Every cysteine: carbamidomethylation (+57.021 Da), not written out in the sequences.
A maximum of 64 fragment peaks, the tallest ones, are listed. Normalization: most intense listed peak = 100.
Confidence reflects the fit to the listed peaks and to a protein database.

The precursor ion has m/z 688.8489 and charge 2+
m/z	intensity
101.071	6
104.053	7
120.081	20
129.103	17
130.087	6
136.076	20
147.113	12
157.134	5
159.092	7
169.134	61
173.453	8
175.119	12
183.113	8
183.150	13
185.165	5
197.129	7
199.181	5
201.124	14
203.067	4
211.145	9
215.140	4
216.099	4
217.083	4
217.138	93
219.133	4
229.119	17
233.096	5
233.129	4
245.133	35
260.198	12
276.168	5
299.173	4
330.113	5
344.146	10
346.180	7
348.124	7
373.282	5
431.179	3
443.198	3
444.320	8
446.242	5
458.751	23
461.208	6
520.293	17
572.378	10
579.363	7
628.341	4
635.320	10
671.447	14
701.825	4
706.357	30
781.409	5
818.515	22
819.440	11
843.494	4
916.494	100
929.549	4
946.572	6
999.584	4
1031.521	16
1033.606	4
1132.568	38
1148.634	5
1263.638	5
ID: IMTDPIADMLTR
Assignment confidence: 0.99
Other candidates: none close
Modifications: none | Monoisotopic mass: 1375.6840 Da | Share of listed intensity explained: 56% | Backbone bonds with an ion: 9 of 11 | Observed mass: 1375.683 Da
Fragment matches: 104.053 immonium M, 175.119 y1, 183.150 int(PI-CO), 197.129 int(LT-H2O), 211.145 int(PI), 215.140 int(LT), 217.083 int(TD), 217.138 a2, 233.096 int(MT), 245.133 b2, 276.168 y2, 330.113 int(MTD-H2O), 346.180 b3, 348.124 int(MTD), 443.198 b4-H2O, 458.751 y8++, 461.208 b4, 520.293 y4, 635.320 y5, 706.357 y6, 819.440 y7, 916.494 y8, 1031.521 y9, 1132.568 y10
Apparently also in the isolation window: LDDSQFVQAILK [z=2] - 147.113 y1, 229.119 b2, 260.198 y2, 344.146 b3, 373.282 y3, 431.179 b4, 444.320 y4, 572.378 y5, 671.447 y6, 818.515 y7, 946.572 y8, 1033.606 y9, 1148.634 y10

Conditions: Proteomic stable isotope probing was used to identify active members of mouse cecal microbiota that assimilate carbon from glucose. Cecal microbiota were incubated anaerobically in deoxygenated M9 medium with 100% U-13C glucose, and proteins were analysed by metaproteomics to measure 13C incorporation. Recorded for this sample: organism: mouse cecal microbiota; treatment: 100% U-13C glucose labelling; medium: deoxygenated M9 medium with 0.3 g/L sodium thioglycolate; setting: anaerobic incubation. Proteolysis was carried out with trypsin. Instrument and fragmentation method: Orbitrap Fusion Lumos, HCD.